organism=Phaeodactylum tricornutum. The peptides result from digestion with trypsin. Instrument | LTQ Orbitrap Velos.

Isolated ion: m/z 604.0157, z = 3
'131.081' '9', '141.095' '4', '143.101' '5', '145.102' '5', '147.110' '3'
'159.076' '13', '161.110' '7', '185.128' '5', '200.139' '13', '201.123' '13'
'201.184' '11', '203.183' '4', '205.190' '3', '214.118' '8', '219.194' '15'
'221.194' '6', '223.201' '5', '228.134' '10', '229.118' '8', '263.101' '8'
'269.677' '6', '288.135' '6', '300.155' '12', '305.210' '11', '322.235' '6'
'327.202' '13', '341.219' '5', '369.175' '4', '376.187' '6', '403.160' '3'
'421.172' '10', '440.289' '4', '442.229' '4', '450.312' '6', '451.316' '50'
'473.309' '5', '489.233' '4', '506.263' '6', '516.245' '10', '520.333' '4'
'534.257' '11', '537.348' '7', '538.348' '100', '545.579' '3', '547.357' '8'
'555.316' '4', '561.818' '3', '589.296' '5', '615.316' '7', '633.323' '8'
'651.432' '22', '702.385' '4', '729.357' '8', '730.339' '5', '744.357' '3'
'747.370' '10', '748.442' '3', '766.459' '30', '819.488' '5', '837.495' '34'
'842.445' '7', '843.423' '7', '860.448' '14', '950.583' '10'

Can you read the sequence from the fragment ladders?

For precursor m/z 604.0157 and charge 3+: neutral mass 1809.025 Da.

From a start of water plus a proton (19.018), the y ions read from the C-terminal end:
y1 451.316: +432.298 = K(+304.21)
y2 538.348: +87.032 = S
y3 651.432: +113.084 = L/I
y4 766.459: +115.027 = D
y5 837.495: +71.036 = A
y6 950.583: +113.088 = L/I
The gap from the last y ion to the whole peptide (MH+) is 859.45, which corresponds to a gap that this step does not resolve

Starting from a proton (1.007), the b series reads from the N-terminus:
b2 159.076: +158.069 = tentatively A + S, or G + T, order unknown
b4 421.172: +262.096 = tentatively D + F, or M + M, order unknown
b5 534.257: +113.085 = L/I
b6 633.323: +99.066 = V
b7 747.370: +114.047 = N
b8 860.448: +113.078 = L/I

Sequence with mass gaps: {158.069}{262.096}LVNLLADLSK(itraq8). L = Leu or Ile.

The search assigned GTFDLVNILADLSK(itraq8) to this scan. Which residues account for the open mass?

158.069 = GT (calculated 158.069)
262.096 = FD (calculated 262.095)
The peptide's calculated mass is 1809.019 Da.

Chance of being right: 0.99
Assignments: 131.081 [a2], 159.076 [b2], 185.128 [int. LA], 200.139 [int. NI-CO], 201.123 [int. LS], 214.118 [int. VN], 228.134 [int. NI], 229.118 [int. DL], 263.101 [int. FD], 269.677 [y2^2], 288.135 [b3-H2O], 300.155 [int. LAD], 305.210 [whole tag], 327.202 [int. LVN], 341.219 [int. NIL], 376.187 [int. FDL], 403.160 [b4-H2O], 421.172 [b4], 440.289 [int. LVNI], 442.229 [int. DLVN], 451.316 [y1], 506.263 [a5], 516.245 [b5-H2O], 520.333 [y2-H2O], 534.257 [b5], 538.348 [y2], 615.316 [b6-H2O], 633.323 [b6], 651.432 [y3], 729.357 [b7-H2O], 730.339 [b7-NH3], 747.370 [b7], 748.442 [y4-H2O], 766.459 [y4], 819.488 [y5-H2O], 837.495 [y5], 842.445 [b8-H2O], 843.423 [b8-NH3], 860.448 [b8], 950.583 [y6]